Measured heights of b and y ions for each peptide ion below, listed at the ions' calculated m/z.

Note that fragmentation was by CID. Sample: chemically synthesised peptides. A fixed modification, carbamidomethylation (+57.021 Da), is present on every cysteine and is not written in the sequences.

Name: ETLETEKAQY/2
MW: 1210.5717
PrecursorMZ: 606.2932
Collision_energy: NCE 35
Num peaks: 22
182.081 26 y1
231.098 6 b2
310.140 11 y2
344.182 7 b3
381.177 8 y3
434.706 1 y7^2
451.727 8 b8^2
473.224 16 b4
491.248 15 y8^2
509.272 29 y4
515.756 100 b9^2
541.772 4 y9^2
574.272 11 b5
638.314 32 y5
703.314 12 b6
739.362 73 y6
831.409 8 b7
868.405 31 y7
902.447 26 b8
981.489 20 y8
1030.505 54 b9
1082.536 2 y9

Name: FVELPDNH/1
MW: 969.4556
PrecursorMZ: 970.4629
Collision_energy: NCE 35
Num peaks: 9
376.187 4 b3
385.147 3 y3
482.199 100 y4
489.271 5 b4
586.324 2 b5
595.283 34 y5
701.350 1 b6
724.326 15 y6
815.393 15 b7

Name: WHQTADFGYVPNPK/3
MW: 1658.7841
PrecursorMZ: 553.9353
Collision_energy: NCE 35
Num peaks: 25
226.606 1 b3^2
244.166 6 y2
277.668 5 y5^2
324.146 1 b2
358.208 3 y3
359.200 11 y6^2
370.162 3 b6^2
387.711 5 y7^2
452.204 1 b3
455.261 100 y4
461.245 21 y8^2
472.206 42 b8^2
518.759 3 y9^2
603.272 41 b10^2
624.289 4 b5
708.820 5 b12^2
717.393 24 y6
739.316 12 b6
757.347 1 b13^2
774.414 24 y7
886.384 8 b7
921.483 2 y8
943.406 9 b8
1106.469 6 b9
1107.547 4 y10

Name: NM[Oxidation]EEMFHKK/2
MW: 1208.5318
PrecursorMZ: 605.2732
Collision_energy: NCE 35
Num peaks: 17
262.086 25 b2
275.208 25 y2
391.128 17 b3
412.267 25 y3
468.173 17 b7^2
474.734 33 y7^2
520.171 33 b4
532.220 50 b8^2
548.252 58 y8^2
559.335 58 y4
651.211 17 b5
690.376 50 y5
798.280 17 b6
819.418 42 y6
935.339 42 b7
948.461 100 y7
1063.434 75 b8

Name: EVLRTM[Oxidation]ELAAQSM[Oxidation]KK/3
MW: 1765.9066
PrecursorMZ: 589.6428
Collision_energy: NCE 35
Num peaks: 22
354.689 29 y6^2
390.208 29 y7^2
438.218 7 b7^2
446.750 29 y8^2
494.760 21 b8^2
498.303 21 b4
509.275 43 y4
530.279 29 b9^2
565.797 7 b10^2
635.312 7 y11^2
637.334 43 y5
708.371 93 y6
713.363 14 y12^2
746.387 7 b6
769.905 79 y13^2
779.408 100 y7
810.908 21 b14^2
819.439 14 y14^2
875.429 43 b7
892.492 7 y8
988.513 14 b8
1059.550 14 b9

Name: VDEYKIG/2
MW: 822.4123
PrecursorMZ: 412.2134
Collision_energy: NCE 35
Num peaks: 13
189.123 3 y2
215.103 56 b2
317.218 7 y3
318.155 1 b5^2
344.145 11 b3
362.679 2 y6^2
374.697 8 b6^2
480.282 29 y4
507.209 3 b4
609.324 100 y5
635.304 5 b5
724.351 33 y6
748.388 4 b6

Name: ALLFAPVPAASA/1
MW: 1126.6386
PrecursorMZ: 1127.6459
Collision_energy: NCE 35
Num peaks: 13
416.214 43 y5
445.281 2 b4
516.318 27 b5
612.335 86 y7
613.371 9 b6
683.372 35 y8
712.439 100 b7
809.492 1 b8
830.441 18 y9
880.529 37 b9
943.525 13 y10
951.566 78 b10
1038.598 52 b11

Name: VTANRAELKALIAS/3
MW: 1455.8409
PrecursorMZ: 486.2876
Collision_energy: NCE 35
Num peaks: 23
177.087 2 y2
201.123 7 b2
272.160 2 b3
290.171 1 y3
358.239 1 y7^2
371.696 5 b7^2
422.761 2 y8^2
428.238 5 b8^2
458.279 11 y9^2
474.292 10 y5
527.804 2 b10^2
542.305 3 b5
584.346 7 b11^2
593.351 3 y11^2
602.387 2 y6
613.342 3 b6
628.870 59 y12^2
640.888 19 b12^2
676.406 100 b13^2
679.394 22 y13^2
715.471 2 y7
742.384 4 b7
855.468 9 b8

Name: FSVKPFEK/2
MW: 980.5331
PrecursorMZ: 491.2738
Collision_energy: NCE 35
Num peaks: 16
147.113 12 y1
235.108 25 b2
276.155 5 y2
324.689 10 y5^2
334.176 10 b3
374.224 48 y6^2
417.740 100 y7^2
423.224 38 y3
462.271 10 b4
520.277 100 y4
559.324 2 b5
648.372 80 y5
706.392 12 b6
747.440 77 y6
834.472 20 y7
835.435 70 b7

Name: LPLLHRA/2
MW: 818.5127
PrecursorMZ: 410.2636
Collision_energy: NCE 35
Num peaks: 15
211.144 9 b2
246.156 3 y2
248.653 2 y4^2
287.689 2 b5^2
305.195 5 y5^2
324.228 17 b3
353.722 100 y6^2
365.740 32 b6^2
383.215 18 y3
437.312 8 b4
496.299 16 y4
574.371 1 b5
609.383 32 y5
706.436 3 y6
730.472 2 b6

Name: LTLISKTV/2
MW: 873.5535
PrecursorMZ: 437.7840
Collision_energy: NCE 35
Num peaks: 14
215.139 41 b2
219.134 10 y2
328.223 9 b3
330.718 15 y6^2
347.229 7 y3
379.245 5 b7^2
381.242 2 y7^2
441.307 10 b4
528.339 5 b5
547.345 47 y5
656.434 12 b6
660.429 100 y6
757.482 18 b7
761.477 8 y7

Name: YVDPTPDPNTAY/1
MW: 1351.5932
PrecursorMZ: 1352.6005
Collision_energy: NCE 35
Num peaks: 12
565.262 38 y5
576.266 5 b5
673.319 2 b6
777.341 100 y7
788.346 33 b7
878.389 7 y8
975.442 79 y9
999.442 16 b9
1090.469 84 y10
1100.490 15 b10
1171.527 91 b11
1189.537 2 y11